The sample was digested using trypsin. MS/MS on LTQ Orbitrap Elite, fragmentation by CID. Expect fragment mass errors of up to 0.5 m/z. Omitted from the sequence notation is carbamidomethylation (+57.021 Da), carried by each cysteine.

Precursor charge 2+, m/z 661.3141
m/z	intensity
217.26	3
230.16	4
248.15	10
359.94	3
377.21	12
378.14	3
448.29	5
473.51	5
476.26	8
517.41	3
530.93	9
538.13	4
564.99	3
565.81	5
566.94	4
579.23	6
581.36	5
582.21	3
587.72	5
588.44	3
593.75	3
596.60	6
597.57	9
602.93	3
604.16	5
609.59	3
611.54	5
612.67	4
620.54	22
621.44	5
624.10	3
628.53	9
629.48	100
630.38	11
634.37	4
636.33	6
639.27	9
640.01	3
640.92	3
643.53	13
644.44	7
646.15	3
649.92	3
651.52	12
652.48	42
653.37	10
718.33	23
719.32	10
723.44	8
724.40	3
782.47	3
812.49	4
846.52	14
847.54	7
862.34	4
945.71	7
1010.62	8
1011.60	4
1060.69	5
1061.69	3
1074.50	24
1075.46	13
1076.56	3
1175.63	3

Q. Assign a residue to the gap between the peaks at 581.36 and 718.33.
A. Here the gap is 136.97, a match for histidine (H) with its residue mass of 137.06.

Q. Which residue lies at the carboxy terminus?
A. Lysine, i.e. K.

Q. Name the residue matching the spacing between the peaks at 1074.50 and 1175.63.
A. Peak-to-peak difference 101.13; matches threonine (T), residue mass 101.05.

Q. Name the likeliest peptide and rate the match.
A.
1. FNDVKHAM(ox)DTK [99%]

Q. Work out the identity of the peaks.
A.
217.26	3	none
230.16	4	y(2)-18
248.15	10	y(2)
359.94	3	none
377.21	12	b(3)
378.14	3	b(3) isotope
448.29	5	a(4)
473.51	5	none
476.26	8	b(4)
517.41	3	none
530.93	9	y(9)^2+
538.13	4	none
564.99	3	none
565.81	5	none
566.94	4	none
579.23	6	none
581.36	5	y(5)
582.21	3	none
587.72	5	none
588.44	3	none
593.75	3	none
596.60	6	none
597.57	9	none
602.93	3	none
604.16	5	none
609.59	3	none
611.54	5	none
612.67	4	none
620.54	22	none
621.44	5	none
624.10	3	none
628.53	9	none
629.48	100	none
630.38	11	none
634.37	4	none
636.33	6	none
639.27	9	none
640.01	3	none
640.92	3	none
643.53	13	none
644.44	7	none
646.15	3	none
649.92	3	none
651.52	12	none
652.48	42	precursor-18^2+
653.37	10	none
718.33	23	y(6)
719.32	10	y(6) isotope
723.44	8	b(6)-18
724.40	3	none
782.47	3	none
812.49	4	b(7)
846.52	14	y(7)
847.54	7	y(7) isotope
862.34	4	none
945.71	7	none
1010.62	8	none
1011.60	4	none
1060.69	5	y(9)
1061.69	3	y(9) isotope
1074.50	24	b(9)
1075.46	13	b(9) isotope
1076.56	3	none
1175.63	3	b(10)